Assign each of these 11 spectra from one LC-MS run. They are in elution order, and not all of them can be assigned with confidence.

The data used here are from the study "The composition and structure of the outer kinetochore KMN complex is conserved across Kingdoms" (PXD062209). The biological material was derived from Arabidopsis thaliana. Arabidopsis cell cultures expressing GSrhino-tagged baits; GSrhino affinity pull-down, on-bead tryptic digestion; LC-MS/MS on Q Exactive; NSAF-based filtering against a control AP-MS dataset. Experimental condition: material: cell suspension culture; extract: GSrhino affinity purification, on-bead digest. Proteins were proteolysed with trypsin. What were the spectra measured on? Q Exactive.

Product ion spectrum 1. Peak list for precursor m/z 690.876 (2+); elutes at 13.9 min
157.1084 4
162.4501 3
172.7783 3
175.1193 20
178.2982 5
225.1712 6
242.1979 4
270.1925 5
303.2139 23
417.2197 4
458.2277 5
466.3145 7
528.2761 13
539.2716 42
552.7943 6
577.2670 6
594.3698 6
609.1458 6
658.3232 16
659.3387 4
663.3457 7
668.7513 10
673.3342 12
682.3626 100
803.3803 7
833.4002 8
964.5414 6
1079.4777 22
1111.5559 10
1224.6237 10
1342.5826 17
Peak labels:
157.1084,y1-H2O
175.1193,y1
242.1979,a2
270.1925,b2
417.2197,y4
458.2277,y8²⁺
466.3145,b4
594.3698,b5
682.3626,parent-NH3²⁺
964.5414,b8
1111.5559,y10
1224.6237,y11
ID: RLPVQQNQQGGR (prob. 0.90)

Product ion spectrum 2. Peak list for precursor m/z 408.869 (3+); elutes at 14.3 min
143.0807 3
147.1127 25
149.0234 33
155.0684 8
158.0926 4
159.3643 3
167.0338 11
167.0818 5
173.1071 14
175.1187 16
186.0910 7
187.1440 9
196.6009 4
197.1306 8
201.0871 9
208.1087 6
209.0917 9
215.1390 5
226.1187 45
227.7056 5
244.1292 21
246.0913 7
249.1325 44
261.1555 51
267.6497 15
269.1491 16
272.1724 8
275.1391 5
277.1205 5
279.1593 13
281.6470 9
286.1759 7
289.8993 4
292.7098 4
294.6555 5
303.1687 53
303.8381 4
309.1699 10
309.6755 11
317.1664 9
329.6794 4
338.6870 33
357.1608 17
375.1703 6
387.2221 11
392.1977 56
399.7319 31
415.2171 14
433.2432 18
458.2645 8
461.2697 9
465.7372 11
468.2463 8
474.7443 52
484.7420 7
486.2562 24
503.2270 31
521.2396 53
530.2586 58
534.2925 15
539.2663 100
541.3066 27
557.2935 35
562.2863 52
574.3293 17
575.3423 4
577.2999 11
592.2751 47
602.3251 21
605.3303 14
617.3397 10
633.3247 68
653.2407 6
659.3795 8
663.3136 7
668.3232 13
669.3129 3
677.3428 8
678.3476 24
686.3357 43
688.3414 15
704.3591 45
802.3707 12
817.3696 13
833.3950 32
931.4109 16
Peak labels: none made
ID: unidentified

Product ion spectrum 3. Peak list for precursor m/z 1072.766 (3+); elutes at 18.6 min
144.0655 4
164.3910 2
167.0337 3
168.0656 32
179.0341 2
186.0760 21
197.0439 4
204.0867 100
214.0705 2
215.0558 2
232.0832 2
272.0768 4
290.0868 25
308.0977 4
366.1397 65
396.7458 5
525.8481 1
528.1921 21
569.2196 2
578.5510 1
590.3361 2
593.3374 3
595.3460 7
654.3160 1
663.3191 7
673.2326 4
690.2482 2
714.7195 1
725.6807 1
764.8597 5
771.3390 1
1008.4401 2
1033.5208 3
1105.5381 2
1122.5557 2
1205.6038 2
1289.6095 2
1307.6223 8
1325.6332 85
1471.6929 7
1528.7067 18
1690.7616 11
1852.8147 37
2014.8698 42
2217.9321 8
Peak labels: none made
ID: no confident match

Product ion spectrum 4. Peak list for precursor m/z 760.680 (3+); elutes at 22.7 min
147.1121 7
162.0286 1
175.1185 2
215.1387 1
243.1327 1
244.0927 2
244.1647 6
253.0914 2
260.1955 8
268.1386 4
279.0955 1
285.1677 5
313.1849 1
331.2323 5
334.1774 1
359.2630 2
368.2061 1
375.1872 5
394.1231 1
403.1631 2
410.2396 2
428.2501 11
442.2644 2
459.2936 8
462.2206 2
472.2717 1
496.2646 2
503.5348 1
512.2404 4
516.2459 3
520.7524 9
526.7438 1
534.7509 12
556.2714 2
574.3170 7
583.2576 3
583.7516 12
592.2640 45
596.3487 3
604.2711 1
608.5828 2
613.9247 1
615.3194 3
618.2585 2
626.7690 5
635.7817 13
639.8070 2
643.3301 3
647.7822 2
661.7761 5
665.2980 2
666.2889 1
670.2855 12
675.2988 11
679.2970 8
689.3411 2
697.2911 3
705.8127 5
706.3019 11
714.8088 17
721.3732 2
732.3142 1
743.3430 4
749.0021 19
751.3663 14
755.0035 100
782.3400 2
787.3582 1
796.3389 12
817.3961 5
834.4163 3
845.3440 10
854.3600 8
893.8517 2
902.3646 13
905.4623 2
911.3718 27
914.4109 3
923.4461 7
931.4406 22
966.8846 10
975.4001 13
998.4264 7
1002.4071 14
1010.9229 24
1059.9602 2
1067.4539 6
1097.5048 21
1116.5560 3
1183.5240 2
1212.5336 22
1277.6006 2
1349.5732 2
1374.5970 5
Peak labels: none made
ID: not identified

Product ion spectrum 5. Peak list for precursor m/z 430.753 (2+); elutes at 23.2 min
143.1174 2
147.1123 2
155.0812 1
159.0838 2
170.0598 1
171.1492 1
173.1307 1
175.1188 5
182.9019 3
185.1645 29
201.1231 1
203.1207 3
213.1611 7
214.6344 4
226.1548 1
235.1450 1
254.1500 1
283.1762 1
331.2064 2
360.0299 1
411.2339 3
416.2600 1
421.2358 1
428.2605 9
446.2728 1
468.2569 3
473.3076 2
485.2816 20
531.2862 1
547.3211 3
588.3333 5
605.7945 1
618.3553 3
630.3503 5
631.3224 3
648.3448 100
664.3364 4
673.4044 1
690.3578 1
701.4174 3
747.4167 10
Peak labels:
155.0812,internal GP
175.1188,y1
185.1645,a2
213.1611,b2
214.6344,y4²⁺
254.1500,internal PGV
331.2064,y3
411.2339,y4-NH3
428.2605,y4
468.2569,y5-NH3
485.2816,y5
631.3224,y6-NH3
648.3448,y6
747.4167,y7
ID: LVYGPGVR (prob. 0.98)

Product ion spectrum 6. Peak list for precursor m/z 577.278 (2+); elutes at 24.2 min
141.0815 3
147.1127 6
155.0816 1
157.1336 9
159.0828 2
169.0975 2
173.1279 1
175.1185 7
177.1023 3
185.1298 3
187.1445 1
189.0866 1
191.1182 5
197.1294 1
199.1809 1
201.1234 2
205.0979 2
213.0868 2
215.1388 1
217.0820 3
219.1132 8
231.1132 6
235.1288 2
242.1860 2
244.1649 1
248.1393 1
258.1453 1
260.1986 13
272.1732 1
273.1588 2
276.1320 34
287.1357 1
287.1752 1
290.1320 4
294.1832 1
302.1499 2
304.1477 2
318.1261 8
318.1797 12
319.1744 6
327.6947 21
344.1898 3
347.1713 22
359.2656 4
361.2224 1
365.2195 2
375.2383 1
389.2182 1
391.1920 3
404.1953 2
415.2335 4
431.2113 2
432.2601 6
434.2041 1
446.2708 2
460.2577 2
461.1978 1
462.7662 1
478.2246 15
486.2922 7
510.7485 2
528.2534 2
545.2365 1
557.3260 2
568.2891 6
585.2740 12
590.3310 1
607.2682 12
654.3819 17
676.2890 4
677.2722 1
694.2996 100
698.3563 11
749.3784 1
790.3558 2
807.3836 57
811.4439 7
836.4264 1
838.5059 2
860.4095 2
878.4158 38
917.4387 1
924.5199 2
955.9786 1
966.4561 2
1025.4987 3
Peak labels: none made
ID: not identified

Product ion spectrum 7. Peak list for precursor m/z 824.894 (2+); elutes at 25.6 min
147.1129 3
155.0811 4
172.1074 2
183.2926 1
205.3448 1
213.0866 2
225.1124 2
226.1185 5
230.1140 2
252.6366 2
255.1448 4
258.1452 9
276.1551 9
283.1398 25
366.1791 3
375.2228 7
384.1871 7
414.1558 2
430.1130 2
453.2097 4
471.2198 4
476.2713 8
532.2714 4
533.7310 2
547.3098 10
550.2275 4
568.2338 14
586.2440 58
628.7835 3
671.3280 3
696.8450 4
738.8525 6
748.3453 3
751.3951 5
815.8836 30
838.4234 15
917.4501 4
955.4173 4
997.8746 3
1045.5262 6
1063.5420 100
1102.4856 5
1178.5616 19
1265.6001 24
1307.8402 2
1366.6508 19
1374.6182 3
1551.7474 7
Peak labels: none made
ID: none found

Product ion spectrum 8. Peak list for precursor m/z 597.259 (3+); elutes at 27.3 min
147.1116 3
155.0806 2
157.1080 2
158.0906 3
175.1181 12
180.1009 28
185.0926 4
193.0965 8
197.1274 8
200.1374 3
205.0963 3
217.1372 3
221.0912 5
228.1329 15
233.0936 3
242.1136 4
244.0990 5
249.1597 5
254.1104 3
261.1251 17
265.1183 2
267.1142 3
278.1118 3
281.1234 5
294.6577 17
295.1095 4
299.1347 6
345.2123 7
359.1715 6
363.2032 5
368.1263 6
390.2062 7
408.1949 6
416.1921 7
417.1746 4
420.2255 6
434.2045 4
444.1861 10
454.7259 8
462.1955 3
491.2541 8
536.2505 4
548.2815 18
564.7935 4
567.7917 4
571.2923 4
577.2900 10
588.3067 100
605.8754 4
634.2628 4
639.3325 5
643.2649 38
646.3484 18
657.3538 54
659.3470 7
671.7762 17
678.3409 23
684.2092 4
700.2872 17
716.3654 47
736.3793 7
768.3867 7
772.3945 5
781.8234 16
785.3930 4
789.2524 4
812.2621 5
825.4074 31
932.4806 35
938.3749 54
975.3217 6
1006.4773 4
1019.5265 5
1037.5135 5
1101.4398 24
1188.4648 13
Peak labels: none made
ID: no peptide assigned

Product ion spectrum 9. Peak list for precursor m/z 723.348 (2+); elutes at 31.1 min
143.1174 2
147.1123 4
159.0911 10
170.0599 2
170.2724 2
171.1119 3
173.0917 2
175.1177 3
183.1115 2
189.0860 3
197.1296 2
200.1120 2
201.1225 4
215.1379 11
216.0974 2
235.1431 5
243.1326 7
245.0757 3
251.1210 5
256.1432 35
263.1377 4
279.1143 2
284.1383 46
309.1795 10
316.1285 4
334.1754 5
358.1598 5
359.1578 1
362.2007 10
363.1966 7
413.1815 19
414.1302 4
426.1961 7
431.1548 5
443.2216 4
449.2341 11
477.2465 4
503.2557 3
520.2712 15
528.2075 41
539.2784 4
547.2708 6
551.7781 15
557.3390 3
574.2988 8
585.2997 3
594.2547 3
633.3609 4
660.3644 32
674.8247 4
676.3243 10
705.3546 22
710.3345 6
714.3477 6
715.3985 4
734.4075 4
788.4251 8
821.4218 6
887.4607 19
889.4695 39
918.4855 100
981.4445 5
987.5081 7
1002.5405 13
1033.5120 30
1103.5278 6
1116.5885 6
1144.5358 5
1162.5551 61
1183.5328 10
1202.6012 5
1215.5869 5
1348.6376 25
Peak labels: none made
ID: none found
Some peaks fit a peptide that may have been co-isolated: LGASNITQPSLSTR (2+, m/z 722.89): b2 171.1119, y1 175.1177, y3 363.1966, b5 443.2216, y6 660.3644, y7 788.4251, y8 889.4695

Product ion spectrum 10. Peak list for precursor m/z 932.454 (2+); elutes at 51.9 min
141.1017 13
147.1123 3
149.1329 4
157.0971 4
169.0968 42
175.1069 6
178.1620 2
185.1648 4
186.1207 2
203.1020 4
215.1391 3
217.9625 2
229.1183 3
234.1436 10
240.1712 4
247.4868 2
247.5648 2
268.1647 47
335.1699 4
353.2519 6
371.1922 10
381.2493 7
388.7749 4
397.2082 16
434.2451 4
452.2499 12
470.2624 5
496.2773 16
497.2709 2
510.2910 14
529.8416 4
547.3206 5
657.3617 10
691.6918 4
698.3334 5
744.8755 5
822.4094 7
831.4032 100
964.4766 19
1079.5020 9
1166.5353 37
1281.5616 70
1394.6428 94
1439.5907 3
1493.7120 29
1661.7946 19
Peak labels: none made
ID: unassigned

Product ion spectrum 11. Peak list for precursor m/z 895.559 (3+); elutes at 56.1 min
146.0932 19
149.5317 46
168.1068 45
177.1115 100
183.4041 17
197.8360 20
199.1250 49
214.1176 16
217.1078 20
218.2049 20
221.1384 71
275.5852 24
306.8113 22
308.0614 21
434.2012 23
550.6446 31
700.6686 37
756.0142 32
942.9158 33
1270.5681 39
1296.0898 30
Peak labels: none made
ID: none found